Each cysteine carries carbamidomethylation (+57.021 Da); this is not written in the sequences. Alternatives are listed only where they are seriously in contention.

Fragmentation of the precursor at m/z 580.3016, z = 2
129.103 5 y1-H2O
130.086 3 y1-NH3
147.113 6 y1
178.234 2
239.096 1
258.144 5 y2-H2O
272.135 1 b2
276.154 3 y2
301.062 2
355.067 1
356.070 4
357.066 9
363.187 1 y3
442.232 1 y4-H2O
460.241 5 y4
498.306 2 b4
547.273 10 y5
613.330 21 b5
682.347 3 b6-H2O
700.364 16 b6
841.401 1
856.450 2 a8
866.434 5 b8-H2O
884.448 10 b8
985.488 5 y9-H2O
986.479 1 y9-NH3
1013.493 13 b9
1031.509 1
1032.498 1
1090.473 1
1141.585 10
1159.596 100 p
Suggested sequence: RDLLDSPSEK, 0.99
Modifications: none; Intensity explained: 87%; Bond coverage: 7 of 9; Protein match: Moesin/ezrin/radixin homolog 1 (LOC113494967, A0A7E5VM93); Position in protein: 520-529; Precursor neutral mass: 1158.589 Da

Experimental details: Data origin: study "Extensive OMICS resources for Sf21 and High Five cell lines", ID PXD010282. Organisms in this study: Spodoptera frugiperda and Trichoplusia ni. Sample conditions: strain: High Five; material: cells; extract: tryptic peptides, high pH reversed-phase prefractionated; method: MaxQuant Andromeda peak list, HCD FTMS. The protease used was trypsin. Fragment peaks have been charge-reduced to 1+ wherever their charge could be determined.